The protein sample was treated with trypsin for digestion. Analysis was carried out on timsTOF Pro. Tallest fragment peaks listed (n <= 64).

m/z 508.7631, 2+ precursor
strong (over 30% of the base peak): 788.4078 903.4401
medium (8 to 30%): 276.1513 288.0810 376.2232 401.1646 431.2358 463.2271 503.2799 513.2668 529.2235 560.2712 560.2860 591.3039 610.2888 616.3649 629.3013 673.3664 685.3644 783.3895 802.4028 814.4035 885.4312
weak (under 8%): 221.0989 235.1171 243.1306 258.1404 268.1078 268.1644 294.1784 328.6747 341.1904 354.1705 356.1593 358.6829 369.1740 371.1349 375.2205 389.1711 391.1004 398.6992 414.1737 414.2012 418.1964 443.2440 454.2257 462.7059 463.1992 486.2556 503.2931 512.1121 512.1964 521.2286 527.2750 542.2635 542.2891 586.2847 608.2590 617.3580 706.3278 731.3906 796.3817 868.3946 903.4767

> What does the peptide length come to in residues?
Its length is 9 residues.

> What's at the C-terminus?
K = lysine.

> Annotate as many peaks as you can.
y2 = 276.1513, y3 = 375.2205, y4 = 503.2799, y5 = 616.3649, y6 = 731.3906, y7 = 788.4078, y8 = 903.4401, b4 = 401.1646, y4-NH3 = 486.2556, y8-H2O = 885.4312, a3 = 258.1404, int. DGD = 288.0810

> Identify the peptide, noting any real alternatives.
IDGDIQVEK
Probability: 99%
Could also be: none in contention

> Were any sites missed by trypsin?
None were missed.

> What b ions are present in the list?
b4.

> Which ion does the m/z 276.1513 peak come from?
Peak at m/z 276.1513, assigned y2: the last 2 residues (EK), charge 1+.